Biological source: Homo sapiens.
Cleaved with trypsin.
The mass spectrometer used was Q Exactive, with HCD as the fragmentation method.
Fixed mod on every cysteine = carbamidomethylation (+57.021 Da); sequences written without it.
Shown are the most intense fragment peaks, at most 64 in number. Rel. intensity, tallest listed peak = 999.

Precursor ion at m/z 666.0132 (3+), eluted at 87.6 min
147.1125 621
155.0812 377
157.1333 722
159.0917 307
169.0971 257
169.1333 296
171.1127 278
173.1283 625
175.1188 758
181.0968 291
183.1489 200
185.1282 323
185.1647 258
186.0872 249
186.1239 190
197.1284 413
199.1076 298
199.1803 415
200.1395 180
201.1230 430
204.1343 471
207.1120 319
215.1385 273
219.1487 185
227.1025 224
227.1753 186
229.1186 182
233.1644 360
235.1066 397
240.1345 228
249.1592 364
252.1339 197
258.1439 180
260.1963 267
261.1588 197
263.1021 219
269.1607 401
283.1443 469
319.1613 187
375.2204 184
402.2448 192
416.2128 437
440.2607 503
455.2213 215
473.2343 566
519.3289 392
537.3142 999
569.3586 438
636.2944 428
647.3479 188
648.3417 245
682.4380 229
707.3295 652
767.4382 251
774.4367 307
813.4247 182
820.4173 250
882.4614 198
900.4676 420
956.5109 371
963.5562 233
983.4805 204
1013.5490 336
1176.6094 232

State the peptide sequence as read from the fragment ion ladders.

The precursor, m/z 666.0132 with charge state 3+, has neutral mass 1995.018 Da.

y series, read from the C-terminus, beginning at water plus a proton (19.018):
y1 147.1125: +128.0947 = K
y2 204.1343: +57.0218 = G
y3 319.1613: +115.0270 = maybe D
y4 416.2128: +97.0515 = P
y5 473.2343: +57.0215 = G
y6 636.2944: +163.0601 = Y
y7 707.3295: +71.0351 = A
y8 820.4173: +113.0878 = L/I
y9 983.4805: +163.0632 = Y
From the final y ion to the full peptide (MH+): 1012.54 = an unread stretch

We read the b series from the N-terminus, starting from a proton (1.007):
b 569.3586: +568.3513 = an unread stretch
b 813.4247: +244.0661 = a gap that may be D + E (this step gives no order)
b 900.4676: +87.0429 = S
b 1013.5490: +113.0814 = L/I
b 1176.6094: +163.0604 = Y

What the steps support is [568.3513][244.0661]SLYLAYGP[115.0270]GK; they leave the rest open. L is written for L/I.

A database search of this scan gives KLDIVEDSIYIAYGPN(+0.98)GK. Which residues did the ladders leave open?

- KLDIV: calculated 568.358, observed 568.3513
- ED: calculated 244.070, observed 244.0661
- N(+0.98): calculated 115.027, observed 115.0270
Total: 1995.020 Da calculated, 1995.018 Da from the precursor.

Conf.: high
Annotated peaks:
147.1125 → y1
204.1343 → y2
319.1613 → y3
416.2128 → y4
473.2343 → y5
636.2944 → y6
707.3295 → y7
820.4173 → y8
983.4805 → y9
569.3586 → b5
813.4247 → b7
900.4676 → b8
1013.5490 → b9
1176.6094 → b10
186.1239 → y2-H2O
882.4614 → b8-H2O